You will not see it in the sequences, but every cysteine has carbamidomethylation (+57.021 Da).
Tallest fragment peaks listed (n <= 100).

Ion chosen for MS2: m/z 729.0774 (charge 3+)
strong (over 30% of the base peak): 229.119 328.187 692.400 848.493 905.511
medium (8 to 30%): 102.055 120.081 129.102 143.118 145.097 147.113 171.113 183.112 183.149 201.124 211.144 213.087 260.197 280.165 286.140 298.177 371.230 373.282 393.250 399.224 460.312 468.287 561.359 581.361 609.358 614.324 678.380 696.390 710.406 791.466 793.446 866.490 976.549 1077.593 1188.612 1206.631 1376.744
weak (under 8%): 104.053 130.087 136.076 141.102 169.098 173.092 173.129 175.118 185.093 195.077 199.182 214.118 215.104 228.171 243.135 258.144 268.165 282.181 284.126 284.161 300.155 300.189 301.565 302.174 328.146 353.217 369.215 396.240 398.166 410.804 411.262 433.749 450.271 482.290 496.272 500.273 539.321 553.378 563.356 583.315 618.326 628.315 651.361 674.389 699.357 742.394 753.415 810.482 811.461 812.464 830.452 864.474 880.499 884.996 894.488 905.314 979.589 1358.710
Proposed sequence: LDVAPLSLGIETAGGVMTSLIK (confidence 99%)
PTMs: none | Monoisotopic mass: 2184.2076 Da | Share of listed intensity explained: 75% | Source protein: Heat shock protein 70 (DPMN_076441, A0A9D3YM93) | Residues the ladder does not order: L1-D2
Interpreted peaks:
| m/z | ion |
|---|---|
| 147.113 | y1 |
| 260.197 | y2 |
| 373.282 | y3 |
| 460.312 | y4 |
| 561.359 | y5 |
| 692.400 | y6 |
| 791.466 | y7 |
| 396.240 | y7++ |
| 848.493 | y8 |
| 905.511 | y9 |
| 976.549 | y10 |
| 1077.593 | y11 |
| 1206.631 | y12 |
| 1376.744 | y14 |
| 229.119 | b2 |
| 328.187 | b3 |
| 399.224 | b4 |
| 496.272 | b5 |
| 609.358 | b6 |
| 696.390 | b7 |
| 866.490 | b9 |
| 979.589 | b10 |
| 129.102 | y1-H2O |
| 130.087 | y1-NH3 |
| 674.389 | y6-H2O |
| 1188.612 | y12-H2O |
| 651.361 | y13-H2O++ |
| 884.996 | y18-H2O++ |
| 678.380 | b7-H2O |
| 201.124 | a2 |
| 300.189 | a3 |
| 371.230 | a4 |
| 581.361 | a6 |
| 141.102 | int(AP-CO) |
| 143.118 | int(VA-CO) |
| 145.097 | int(TA-CO) |
| 169.098 | int(AP) |
| 171.113 | int(VA) |
| 173.092 | int(TA) |
| 183.149 | int(PL-CO) |
| 211.144 | int(PL) |
| 214.118 | int(GGV) |
| 215.104 | int(DV) |
| 243.135 | int(IE) |
| 258.144 | int(SLG) |
| 268.165 | int(VAP) |
| 280.165 | int(PLS-H2O) |
| 282.181 | int(APL) |
| 286.140 | int(DVA) |
| 298.177 | int(PLS) |
| 300.155 | int(GIE) |
| 369.215 | int(APLS) |
| 411.262 | int(PLSL) |
| 102.055 | imm(E) |
| 104.053 | imm(M) |

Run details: The biological material was derived from Dreissena rostriformis bugensis. Recorded for this sample: material: digestive gland. Protein digestion was performed with trypsin. Run on Q Exactive HF-X.